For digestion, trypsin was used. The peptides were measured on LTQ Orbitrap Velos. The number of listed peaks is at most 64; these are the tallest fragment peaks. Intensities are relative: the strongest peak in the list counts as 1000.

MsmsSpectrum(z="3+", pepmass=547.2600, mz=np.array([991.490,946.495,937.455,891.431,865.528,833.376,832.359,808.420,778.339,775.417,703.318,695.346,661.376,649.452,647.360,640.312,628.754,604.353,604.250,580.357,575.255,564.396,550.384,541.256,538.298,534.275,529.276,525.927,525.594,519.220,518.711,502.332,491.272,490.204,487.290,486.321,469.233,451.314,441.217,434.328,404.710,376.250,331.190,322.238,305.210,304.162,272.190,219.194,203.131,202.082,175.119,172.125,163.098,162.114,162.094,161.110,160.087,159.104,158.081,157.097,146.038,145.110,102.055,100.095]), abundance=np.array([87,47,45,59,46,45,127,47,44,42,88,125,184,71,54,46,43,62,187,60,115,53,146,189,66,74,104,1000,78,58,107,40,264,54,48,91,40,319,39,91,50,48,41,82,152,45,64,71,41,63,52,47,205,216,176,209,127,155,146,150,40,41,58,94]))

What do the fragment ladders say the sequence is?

Neutral precursor mass: 1638.758 Da, from m/z 547.2600 at charge 3+.

For the y series, read from the C-terminus and start from water plus a proton (19.018):
y1 175.119: +156.101 = R
y2 304.162: +129.043 = E
y3 441.217: +137.055 = H
y4 604.250: +163.033 = M(+31.99)
y5 703.318: +99.068 = V
y6 832.359: +129.041 = E
Last y ion to MH+: 807.41 = a stretch that the mass alone does not identify

b fragments, read from the N-terminus, starting with one proton (1.007):
b1 376.250: +375.243 = A with the terminal +304.21
b2 491.272: +115.022 = D
b3 604.353: +113.081 = L/I
b4 661.376: +57.023 = G
b5 808.420: +147.044 = M(+15.99)
b6 937.455: +129.035 = E

This spectrum was matched to [+304.2054]-ADLGM[+15.9949]EVM[+31.9898]HER, which has a computed mass of 1638.765 Da. The ladders do not distinguish L from I.

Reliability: very likely
Ions assigned: {"y1": 175.119, "y2": 304.162, "y3": 441.217, "y4": 604.250, "y5": 703.318, "y6": 832.359, "y7^2": 490.204, "y8^2": 518.711, "y9^2": 575.255, "b1": 376.250, "b2": 491.272, "b3": 604.353, "b4": 661.376, "b5": 808.420, "b6": 937.455, "precursor-64^3": 525.927, "precursor-18^3": 541.256, "Imm-E": 102.055, "whole tag": 305.210}